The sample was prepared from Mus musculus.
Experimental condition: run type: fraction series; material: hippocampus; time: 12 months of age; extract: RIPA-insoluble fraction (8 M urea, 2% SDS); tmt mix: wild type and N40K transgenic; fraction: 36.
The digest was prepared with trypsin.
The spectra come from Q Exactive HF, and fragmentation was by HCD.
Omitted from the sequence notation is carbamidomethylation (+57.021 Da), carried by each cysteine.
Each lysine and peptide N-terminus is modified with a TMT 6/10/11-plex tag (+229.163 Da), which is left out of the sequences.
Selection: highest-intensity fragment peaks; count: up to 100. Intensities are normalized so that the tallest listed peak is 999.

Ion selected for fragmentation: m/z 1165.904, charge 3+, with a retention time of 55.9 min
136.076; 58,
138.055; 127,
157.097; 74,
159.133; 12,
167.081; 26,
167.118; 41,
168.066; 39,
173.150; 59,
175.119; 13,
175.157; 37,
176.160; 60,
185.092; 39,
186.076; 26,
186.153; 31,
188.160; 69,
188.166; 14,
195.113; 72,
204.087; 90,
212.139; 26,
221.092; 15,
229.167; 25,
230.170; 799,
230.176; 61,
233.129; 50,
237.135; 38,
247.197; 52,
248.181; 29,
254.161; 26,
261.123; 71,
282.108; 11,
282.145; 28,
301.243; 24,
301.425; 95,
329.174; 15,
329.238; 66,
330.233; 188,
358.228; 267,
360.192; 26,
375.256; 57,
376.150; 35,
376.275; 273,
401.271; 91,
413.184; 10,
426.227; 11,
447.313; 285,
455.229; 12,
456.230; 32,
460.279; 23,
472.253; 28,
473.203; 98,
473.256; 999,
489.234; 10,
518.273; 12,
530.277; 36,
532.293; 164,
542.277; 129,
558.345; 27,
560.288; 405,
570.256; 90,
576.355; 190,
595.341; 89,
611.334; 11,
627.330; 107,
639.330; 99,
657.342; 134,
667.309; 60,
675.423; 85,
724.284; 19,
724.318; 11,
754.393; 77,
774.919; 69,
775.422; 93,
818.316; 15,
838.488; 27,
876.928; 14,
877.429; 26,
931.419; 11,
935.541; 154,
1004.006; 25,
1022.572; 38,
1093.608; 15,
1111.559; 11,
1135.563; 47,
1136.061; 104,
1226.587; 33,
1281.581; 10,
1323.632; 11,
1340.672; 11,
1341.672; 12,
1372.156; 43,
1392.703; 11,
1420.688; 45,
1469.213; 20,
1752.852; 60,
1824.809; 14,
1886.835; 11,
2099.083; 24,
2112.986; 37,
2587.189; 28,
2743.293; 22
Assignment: QDSPPPPYDTYPRPPSMSCASPYVEAK, probability 0.99
Monoisotopic mass: 3494.6892 Da; Cleavages seen: 17 of 26; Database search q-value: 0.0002; Protein's organism: Mus musculus; Order taken from the database: P6-Y8, T10-R13, P14-M17, S18-C19
Fragment annotation: 136.08 is Imm-Y | 157.10 is int SP-CO | 167.08 is int SP-H2O | 167.12 is int PP-CO | 185.09 is int SP | 195.11 is int PP | 230.17 is cleaved tag | 233.13 is int PY-CO | 254.16 is int PR | 261.12 is int PY | 282.15 is int SPP | 330.23 is a1+ | 358.23 is b1+ | 360.19 is int PYV | 376.15 is int PYD | 376.28 is y1+ | 413.18 is int PPSM | 447.31 is y2+ | 455.23 is int PPPY | 456.23 is b2-NH3+ | 473.20 is int PPYD | 473.26 is b2+ | 489.23 is int PYVE | 518.27 is int TYPR | 532.29 is a3+ | 542.28 is b3-H2O+ | 558.35 is y3-H2O+ | 560.29 is b3+ | 570.26 is int PPPYD | 576.36 is y3+ | 639.33 is b4-H2O+ | 657.34 is b4+ | 667.31 is int PPPPYD | 675.42 is y4+ | 754.39 is b5+ | 838.49 is y5+ | 876.93 is y14++ | 877.43 is y14++ isotope | 935.54 is y6+ | 1022.57 is y7+ | 1093.61 is y8+ | 1111.56 is b8+ | 1135.56 is y18++ | 1136.06 is y18++ isotope | 1226.59 is b9+ | 1340.67 is y10+ | 1341.67 is y10+ isotope | 1752.85 is y14+